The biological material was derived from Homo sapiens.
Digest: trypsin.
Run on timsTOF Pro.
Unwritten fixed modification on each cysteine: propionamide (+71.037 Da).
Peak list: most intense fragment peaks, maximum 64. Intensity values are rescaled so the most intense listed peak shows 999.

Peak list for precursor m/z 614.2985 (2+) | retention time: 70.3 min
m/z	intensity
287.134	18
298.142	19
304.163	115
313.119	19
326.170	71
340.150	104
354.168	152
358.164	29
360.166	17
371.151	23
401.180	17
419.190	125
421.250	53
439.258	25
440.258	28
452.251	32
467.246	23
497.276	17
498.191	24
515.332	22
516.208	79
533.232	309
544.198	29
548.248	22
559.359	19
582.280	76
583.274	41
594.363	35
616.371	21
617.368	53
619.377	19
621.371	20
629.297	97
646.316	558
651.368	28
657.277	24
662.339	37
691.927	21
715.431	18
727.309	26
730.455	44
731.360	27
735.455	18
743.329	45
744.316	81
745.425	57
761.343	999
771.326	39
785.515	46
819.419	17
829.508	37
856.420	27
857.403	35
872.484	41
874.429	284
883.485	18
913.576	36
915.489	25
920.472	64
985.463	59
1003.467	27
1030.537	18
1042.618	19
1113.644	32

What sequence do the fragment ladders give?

Charge 2+ and m/z 614.2985 put the neutral mass of the precursor at 1226.582 Da.

The y series goes from the C-terminus, and its starting value is water plus a proton (19.018):
y2 304.163: +285.145 = a gap (could be E + R, or V + W, in either order)
y3 419.190: +115.027 = D
y4 533.232: +114.042 = N
y5 646.316: +113.084 = L/I
y6 761.343: +115.027 = D
y7 874.429: +113.086 = L/I
y8 1003.467: +129.038 = E
Between the last y ion and the whole peptide (MH+): 224.12 = a gap, not read here

Beginning at a proton (1.007), read the b ions from the N-terminus:
b ion 354.168: +353.161 = a gap, not read here
b ion 467.246: +113.078 = L/I
b ion 582.280: +115.034 = D

These steps get as far as [224.12]ELDLND[285.145], leaving the gaps open. Each L may be isoleucine.

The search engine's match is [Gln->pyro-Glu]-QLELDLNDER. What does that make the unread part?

[Gln->pyro-Glu]-QL accounts for the 224.12 gap (calc. 224.116).
ER accounts for the 285.145 gap (calc. 285.144).
Total: 1226.578 Da calculated, 1226.582 Da from the precursor.

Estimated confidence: near certain
Assignments: 287.134 y2-17; 304.163 y2; 326.170 a3; 340.150 ELD-18 internal; 354.168 b3; 358.164 ELD internal; 401.180 y3-18; 419.190 y3; 439.258 a4; 467.246 b4; 516.208 y4-17; 533.232 y4; 582.280 b5; 629.297 y5-17; 646.316 y5; 743.329 y6-18; 744.316 y6-17; 761.343 y6; 856.420 y7-18; 857.403 y7-17; 874.429 y7; 985.463 y8-18; 1003.467 y8